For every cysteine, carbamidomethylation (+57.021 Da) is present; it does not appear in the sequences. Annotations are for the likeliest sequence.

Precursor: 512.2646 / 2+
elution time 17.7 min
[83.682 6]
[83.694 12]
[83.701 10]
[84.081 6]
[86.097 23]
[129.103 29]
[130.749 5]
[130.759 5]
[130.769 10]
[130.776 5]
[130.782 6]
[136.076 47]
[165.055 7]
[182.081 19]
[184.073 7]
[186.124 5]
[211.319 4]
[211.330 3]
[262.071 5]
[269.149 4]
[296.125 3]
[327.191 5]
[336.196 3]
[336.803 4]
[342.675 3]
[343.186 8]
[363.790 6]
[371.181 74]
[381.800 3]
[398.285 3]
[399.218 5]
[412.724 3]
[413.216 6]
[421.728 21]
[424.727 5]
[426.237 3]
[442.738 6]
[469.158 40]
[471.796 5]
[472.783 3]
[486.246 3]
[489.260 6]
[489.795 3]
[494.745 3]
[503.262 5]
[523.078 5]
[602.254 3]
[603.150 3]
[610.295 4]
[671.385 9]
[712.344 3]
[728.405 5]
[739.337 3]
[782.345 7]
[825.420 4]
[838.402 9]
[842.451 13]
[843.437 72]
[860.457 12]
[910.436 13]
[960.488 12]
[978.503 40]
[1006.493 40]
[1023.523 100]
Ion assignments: imm. K-NH3 at 84.081; imm. L/I at 86.097; imm. Y at 136.076; y1 at 182.081; y2 at 296.125; b6-H2O++ at 327.191; b6++ at 336.196; b3 at 398.285; b8-H2O++ at 412.724; b8-NH3++ at 413.216; b8++ at 421.728; parent-H2O++ at 503.262; b6 at 671.385; b7 at 728.405; y7 at 782.345; b8-NH3 at 825.420; b8 at 842.451; y8 at 910.436; parent at 1023.523
Best candidate: IKRTGDGNY
Assignment confidence: 0.99
Alternative assignments: none
Mods: none | Precursor error: +0.1 ppm | Backbone bonds with an ion: 6 of 8 | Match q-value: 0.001 | Protein: Stearoyl-CoA desaturase (SCD, O00767) | Protein positions: 348-356 | Taxon: Homo sapiens | Precursor neutral mass: 1022.515 Da

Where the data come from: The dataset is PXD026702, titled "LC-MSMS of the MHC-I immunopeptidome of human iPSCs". The origin of the sample is Homo sapiens. Sample preparation did not include digestion with a protease. For these measurements the instrument was Q Exactive HF.